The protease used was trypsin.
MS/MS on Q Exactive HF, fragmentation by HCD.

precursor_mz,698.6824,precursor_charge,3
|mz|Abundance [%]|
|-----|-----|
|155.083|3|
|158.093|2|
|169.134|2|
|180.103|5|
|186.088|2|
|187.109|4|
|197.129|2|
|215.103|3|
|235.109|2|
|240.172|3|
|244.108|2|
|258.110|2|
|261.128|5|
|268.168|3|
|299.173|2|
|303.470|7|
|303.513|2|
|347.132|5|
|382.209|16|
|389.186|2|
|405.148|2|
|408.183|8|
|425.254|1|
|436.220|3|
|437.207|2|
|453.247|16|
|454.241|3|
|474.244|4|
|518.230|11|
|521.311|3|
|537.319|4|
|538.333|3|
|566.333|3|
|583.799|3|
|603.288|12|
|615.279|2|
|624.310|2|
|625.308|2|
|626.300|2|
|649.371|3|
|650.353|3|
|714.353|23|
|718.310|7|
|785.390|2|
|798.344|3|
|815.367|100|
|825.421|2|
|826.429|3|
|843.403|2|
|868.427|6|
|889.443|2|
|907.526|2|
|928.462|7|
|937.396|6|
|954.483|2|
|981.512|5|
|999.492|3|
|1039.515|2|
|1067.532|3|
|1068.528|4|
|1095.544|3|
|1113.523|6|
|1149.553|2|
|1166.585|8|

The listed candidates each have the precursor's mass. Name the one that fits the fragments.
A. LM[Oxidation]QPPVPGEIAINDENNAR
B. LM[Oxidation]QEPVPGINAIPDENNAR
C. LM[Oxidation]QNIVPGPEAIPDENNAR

Candidate B: LM[Oxidation]QEPVPGINAIPDENNAR. The b and y ion matches total 5 for A, 17 for B and 11 for C.

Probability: 99%
Fragment annotation: int. PG = 155.08, y1-NH3 = 158.09, int. NA = 186.09, b2-CH4SO = 197.13, int. QE = 258.11, b2 = 261.13, int. PGI = 268.17, int. INA = 299.17, int. PGIN = 382.21, b3 = 389.19, int. M[Oxidation]QE = 405.15, y7(2+) = 408.18, int. PGINA = 453.25, y4 = 474.24, b4 = 518.23, int. PGINAI = 566.33, y5 = 603.29, b5 = 615.28, b6-CH4SO = 650.35, b6 = 714.35, y6 = 718.31, y7-NH3 = 798.34, y7 = 815.37, b8 = 868.43, y8 = 928.46, b9 = 981.51, y9 = 999.49, b10 = 1095.54, y10 = 1113.52, b11-NH3 = 1149.55, b11 = 1166.59